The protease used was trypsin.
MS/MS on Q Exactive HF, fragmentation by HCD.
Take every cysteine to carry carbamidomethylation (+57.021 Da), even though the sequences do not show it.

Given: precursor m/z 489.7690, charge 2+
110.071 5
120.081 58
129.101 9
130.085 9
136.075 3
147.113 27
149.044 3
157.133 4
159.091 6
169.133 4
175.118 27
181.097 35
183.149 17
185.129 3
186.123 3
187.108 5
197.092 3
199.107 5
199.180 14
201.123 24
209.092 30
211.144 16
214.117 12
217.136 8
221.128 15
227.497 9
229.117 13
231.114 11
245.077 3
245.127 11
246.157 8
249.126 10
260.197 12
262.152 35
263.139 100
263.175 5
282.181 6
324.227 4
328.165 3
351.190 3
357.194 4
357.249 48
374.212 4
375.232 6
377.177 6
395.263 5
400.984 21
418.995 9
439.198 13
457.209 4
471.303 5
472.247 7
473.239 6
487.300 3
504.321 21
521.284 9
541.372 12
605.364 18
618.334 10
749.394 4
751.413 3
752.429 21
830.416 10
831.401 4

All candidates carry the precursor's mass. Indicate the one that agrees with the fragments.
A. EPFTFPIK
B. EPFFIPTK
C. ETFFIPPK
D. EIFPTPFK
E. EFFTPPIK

A, peptide EPFTFPIK. Number of matched b and y ions: 6 for A, 3 for B, 1 for C, 1 for D and 3 for E.

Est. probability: 99%
Peaks accounted for:
y1: 147.11
y2: 260.20
y3: 357.25
y4: 504.32
y5: 605.36
y6: 752.43
y1-H2O: 129.10
y1-NH3: 130.09
b2-H2O: 209.09
b4-H2O: 457.21
a2: 199.11
immonium F: 120.08